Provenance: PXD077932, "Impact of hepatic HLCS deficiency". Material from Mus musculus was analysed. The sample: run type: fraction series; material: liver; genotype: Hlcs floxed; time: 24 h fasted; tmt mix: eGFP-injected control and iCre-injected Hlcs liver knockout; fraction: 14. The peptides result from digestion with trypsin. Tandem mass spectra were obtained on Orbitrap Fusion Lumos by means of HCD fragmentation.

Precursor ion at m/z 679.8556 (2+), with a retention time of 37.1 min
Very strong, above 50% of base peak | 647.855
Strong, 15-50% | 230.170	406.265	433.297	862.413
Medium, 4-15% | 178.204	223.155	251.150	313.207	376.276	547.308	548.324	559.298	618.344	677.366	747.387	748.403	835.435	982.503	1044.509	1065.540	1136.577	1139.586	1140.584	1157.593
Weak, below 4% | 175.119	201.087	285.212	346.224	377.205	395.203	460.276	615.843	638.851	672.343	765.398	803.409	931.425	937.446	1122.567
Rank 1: (+229.16)-M(+15.99)FSAEN(+0.98)GK(+229.16), probability 99%
Mods: a TMT 6/10/11-plex tag on the N-terminus, oxidation on M1, deamidation on N6 and a TMT 6/10/11-plex tag on K8
Chemical formula: C53[13C]8H97N11[15N]2O19S
Precursor mass error: +1.0 ppm
Cleavages seen: 7 of 7
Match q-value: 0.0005
From protein: Transaldolase (Taldo1, Q93092)
Protein's organism: Mus musculus
Residues whose order the peaks leave open: none
Peaks accounted for: tag ion (230.170) | y1+ (376.276) | b1+ (377.205) | y2+ (433.297) | b2-CH4SO+ (460.276) | b3-CH4SO+ (547.308) | y3+ (548.324) | b4-CH4SO+ (618.344) | parent-CH4SO++ (647.855) | y4+ (677.366) | b5-CH4SO+ (747.387) | y5+ (748.403) | y6+ (835.435) | b6-CH4SO+ (862.413) | y7+ (982.503)